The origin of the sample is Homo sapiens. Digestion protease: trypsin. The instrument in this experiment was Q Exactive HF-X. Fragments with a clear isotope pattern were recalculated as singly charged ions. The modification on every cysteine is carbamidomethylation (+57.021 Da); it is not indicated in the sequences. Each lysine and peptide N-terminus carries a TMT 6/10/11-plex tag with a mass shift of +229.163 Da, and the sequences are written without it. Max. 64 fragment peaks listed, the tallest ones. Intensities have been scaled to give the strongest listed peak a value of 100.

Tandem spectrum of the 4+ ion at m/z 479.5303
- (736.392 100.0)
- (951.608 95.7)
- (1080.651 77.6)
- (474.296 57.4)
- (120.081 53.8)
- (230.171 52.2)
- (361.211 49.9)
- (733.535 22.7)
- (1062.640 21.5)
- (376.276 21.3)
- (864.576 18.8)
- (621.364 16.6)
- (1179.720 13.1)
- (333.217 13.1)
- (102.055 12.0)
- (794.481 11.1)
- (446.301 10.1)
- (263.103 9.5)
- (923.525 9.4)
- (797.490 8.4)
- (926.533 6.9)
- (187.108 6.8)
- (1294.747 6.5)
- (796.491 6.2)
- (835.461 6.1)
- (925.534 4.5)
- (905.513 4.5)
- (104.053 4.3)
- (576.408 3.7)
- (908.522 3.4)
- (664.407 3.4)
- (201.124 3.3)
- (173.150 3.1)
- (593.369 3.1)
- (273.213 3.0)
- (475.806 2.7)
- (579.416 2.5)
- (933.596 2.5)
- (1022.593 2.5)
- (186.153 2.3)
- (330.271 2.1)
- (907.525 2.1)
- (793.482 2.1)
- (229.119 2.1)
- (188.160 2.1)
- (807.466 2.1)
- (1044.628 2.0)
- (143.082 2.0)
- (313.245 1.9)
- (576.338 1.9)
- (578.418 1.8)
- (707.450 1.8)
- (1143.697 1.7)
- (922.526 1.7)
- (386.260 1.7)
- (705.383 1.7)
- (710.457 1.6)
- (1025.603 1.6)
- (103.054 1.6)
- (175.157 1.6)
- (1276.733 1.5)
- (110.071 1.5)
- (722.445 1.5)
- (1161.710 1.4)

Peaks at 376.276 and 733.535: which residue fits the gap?
Peak-to-peak difference 357.259; matches lysine (K) with a TMT 6/10/11-plex tag, residue mass 357.258.

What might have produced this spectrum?
MIFDVESMKK [99%]

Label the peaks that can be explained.
| m/z | ion |
|---|---|
| 102.055 | Imm-E |
| 104.053 | Imm-M |
| 120.081 | Imm-F |
| 201.124 | internal VE-CO |
| 229.119 | internal VE |
| 230.171 | intact tag |
| 263.103 | internal FD |
| 333.217 | a1 |
| 361.211 | b1 |
| 376.276 | y1 |
| 446.301 | a2 |
| 474.296 | b2 |
| 576.338 | internal SMK |
| 593.369 | a3 |
| 621.364 | b3 |
| 705.383 | internal ESMK |
| 733.535 | y2 |
| 736.392 | b4 |
| 807.466 | a5 |
| 835.461 | b5 |
| 864.576 | y3 |
| 933.596 | y4-H2O |
| 951.608 | y4 |
| 1062.640 | y5-H2O |
| 1080.651 | y5 |
| 1161.710 | y6-H2O |
| 1179.720 | y6 |
| 1276.733 | y7-H2O |
| 1294.747 | y7 |